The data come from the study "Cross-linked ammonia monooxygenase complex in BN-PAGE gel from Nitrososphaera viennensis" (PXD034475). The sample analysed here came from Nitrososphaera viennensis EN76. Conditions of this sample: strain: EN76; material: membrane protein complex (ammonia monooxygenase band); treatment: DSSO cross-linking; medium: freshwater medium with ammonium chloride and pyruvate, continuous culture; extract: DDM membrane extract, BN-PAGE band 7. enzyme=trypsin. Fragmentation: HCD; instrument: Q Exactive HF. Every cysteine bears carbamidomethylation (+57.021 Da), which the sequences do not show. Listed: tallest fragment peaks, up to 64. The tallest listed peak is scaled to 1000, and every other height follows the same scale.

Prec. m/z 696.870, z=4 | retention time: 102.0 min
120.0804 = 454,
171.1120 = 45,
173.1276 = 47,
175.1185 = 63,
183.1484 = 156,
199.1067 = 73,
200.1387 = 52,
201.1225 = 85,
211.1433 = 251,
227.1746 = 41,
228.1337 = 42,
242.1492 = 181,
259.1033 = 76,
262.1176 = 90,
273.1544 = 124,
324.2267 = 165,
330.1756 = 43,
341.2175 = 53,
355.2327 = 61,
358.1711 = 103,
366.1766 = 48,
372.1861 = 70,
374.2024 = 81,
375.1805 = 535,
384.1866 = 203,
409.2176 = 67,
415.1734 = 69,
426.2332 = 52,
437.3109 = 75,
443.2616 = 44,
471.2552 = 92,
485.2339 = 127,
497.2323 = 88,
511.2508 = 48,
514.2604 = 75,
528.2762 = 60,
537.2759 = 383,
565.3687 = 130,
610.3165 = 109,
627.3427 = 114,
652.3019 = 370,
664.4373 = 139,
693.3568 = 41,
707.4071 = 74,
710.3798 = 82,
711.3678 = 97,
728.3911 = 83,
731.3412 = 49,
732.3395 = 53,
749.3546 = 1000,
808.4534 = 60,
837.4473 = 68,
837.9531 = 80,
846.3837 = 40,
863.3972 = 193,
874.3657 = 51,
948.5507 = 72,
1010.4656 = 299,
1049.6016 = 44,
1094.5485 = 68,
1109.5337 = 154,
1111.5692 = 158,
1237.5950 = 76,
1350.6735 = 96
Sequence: ISGNVGVTPTGQPLILQVFNPN[Deamidated]GAAYR (confidence 99%)
Modifications: deamidation on N22; Formula: C125H198N34O38; Monoisotopic mass: 2783.4606 Da; Matched intensity: 85%; Bonds covered: 17 of 26; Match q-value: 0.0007; From protein: PEFG-CTERM sorting domain-containing protein (NVIE_013530, A0A060HPV9); Residues: 50-76; Neutral mass: 2783.451 Da
Identified fragments:
* 749.3546 = y7+
* 375.1805 = y7++
* 120.0804 = imm F
* 537.2759 = y5+
* 652.3019 = y6+
* 1010.4656 = y9+
* 211.1433 = int(PL)
* 384.1866 = int(PTGQ)
* 863.3972 = y8+
* 242.1492 = int(LQ)
* 324.2267 = int(PLI)
* 1111.5692 = b12+
* 183.1484 = int(PL-CO)
* 1109.5337 = y10+
* 664.4373 = int(PLILQV)
* 565.3687 = int(PLILQ)
* 627.3427 = b7+
* 610.3165 = b7-NH3+
* 358.1711 = int(SGNV)
* 711.3678 = b8-NH3+
* 1350.6735 = y12+
* 471.2552 = b5+
* 262.1176 = int(FN)
* 201.1225 = b2+
* 728.3911 = b8+
* 710.3798 = b8-H2O+
* 837.9531 = y15++ M+1
* 259.1033 = int(SGN)
* 1237.5950 = y11+
* 437.3109 = int(PLIL)
* 199.1067 = int(TP)
* 372.1861 = b4+
* 1094.5485 = b12-NH3+
* 837.4473 = y15++
* 409.2176 = y3+
* 175.1185 = y1+
* 355.2327 = int(ILQ)
* 528.2762 = b6+
* 341.2175 = int(LQV)
* 200.1387 = int(QV-CO)
* 511.2508 = b6-NH3+
* 173.1276 = a2+
* 171.1120 = int(TP-CO)
* 443.2616 = a5+
* 228.1337 = int(QV)
* 227.1746 = int(LI)